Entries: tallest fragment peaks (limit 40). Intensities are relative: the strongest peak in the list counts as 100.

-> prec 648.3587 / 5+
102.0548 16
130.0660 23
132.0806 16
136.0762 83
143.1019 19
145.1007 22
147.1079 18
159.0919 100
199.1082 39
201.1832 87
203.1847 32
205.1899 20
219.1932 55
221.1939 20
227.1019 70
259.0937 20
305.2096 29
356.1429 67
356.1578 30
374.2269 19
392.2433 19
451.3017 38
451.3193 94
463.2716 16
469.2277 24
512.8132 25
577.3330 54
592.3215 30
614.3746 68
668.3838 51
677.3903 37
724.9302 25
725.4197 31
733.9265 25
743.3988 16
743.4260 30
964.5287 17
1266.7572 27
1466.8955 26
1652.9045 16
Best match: (+304.21)-SAEK(+304.21)EISLWFQPEELVEYK(+304.21) (near certain, 99%)
Molecular formula: C129[13C]21H233N32[15N]3O43
Theoretical neutral mass: 3236.7737 Da
Error: -5.1 ppm
Matched intensity: 69%
Bonds covered: 12 of 18
Protein's organism: Mus musculus
Precursor neutral mass: 3236.757 Da
Peak assignments: 102.0548: immonium E, 136.0762: immonium Y, 159.0919: immonium W, 199.1082: internal-PE-CO, 227.1019: internal-PE, 305.2096: cleaved tag, 356.1429: internal-PEE, 392.2433: b1, 451.3193: y1, 463.2716: b2, 469.2277: internal-PEEL, 512.8132: b4^2, 577.3330: b5^2, 592.3215: b3, 614.3746: y2, 668.3838: b7-H2O^2, 677.3903: b7^2, 724.9302: b8-H2O^2, 725.4197: y3-H2O, 733.9265: b8^2, 743.4260: y3, 964.5287: b11^2, 1266.7572: b6, 1466.8955: b8

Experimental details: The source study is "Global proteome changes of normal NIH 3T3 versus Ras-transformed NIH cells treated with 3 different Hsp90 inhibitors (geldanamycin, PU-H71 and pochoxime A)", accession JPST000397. The biological source of the sample is Mus musculus. Experimental condition: material: cultured fibroblast cells; time: 24 h treatment; medium: DMEM with 10% fetal bovine serum; mixed in run: normal NIH-3T3 and Ras-transformed NIH-3T3 cells treated with vehicle (DMSO), geldanamycin, PU-H71 or pochoxime A. The sample was digested using trypsin. The data come from TripleTOF 5600.